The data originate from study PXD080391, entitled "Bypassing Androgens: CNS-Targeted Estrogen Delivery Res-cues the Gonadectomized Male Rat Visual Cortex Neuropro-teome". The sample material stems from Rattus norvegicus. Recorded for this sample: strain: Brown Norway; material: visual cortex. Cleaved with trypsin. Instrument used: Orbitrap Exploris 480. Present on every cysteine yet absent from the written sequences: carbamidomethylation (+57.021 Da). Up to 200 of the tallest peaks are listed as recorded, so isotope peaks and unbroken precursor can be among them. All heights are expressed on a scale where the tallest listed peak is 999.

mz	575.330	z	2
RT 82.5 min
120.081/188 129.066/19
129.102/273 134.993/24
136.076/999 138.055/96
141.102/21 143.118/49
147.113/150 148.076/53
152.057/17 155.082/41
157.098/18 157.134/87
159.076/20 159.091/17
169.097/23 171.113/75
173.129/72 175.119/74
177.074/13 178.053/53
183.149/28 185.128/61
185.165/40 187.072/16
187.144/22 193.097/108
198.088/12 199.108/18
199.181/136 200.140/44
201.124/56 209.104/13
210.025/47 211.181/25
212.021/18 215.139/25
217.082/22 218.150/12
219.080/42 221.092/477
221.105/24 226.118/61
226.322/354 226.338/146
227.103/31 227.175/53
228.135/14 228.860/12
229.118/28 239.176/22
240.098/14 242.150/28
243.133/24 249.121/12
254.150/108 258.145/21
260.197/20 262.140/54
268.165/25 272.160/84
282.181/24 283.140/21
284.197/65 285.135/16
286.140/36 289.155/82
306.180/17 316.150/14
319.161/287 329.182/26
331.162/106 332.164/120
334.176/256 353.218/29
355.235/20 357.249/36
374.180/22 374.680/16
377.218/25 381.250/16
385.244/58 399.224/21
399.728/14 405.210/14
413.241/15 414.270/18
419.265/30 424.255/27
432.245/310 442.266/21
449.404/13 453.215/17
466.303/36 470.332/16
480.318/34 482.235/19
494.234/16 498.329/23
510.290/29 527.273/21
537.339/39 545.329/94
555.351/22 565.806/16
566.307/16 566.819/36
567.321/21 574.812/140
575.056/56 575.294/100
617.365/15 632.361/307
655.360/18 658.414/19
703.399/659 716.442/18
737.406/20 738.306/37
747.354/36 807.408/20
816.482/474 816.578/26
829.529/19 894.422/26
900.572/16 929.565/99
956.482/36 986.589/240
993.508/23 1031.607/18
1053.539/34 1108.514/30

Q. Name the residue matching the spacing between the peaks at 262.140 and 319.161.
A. They sit 57.021 apart, and that matches glycine (G) (residue mass 57.021).

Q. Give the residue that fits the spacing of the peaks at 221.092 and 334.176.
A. It works out to 113.084, which fits leucine or isoleucine (L/I) (residue mass 113.084).

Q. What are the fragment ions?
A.
147.113 y_1
262.140 y_2
319.161 y_3
432.245 y_4
545.329 y_5
632.361 y_6
703.399 y_7
816.482 y_8
929.565 y_9
986.589 y_10
221.092 b_2
334.176 b_3
129.102 y_1-H2O
193.097 a_2
306.180 a_3
566.819 precursor-NH3++
143.118 GL-CO internal
157.134 LA-CO internal
159.076 AS internal
171.113 GL internal
173.129 SI-CO internal
185.128 LA internal
199.181 LL-CO internal
201.124 SI internal
227.175 LL internal
254.150 LAS-H2O internal
272.160 LAS internal
284.197 GLL internal
286.140 LGD internal
355.235 GLLA internal
385.244 LLAS internal
399.224 ILGD internal
136.076 Y immonium
567.321 precursor-NH3++ M+1

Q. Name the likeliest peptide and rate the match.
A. YGLLASILGDK (confidence 99%)

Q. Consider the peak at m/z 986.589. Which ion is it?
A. What appears at m/z 986.589 is y_10, namely the last 10 residues (GLLASILGDK), charge 1+.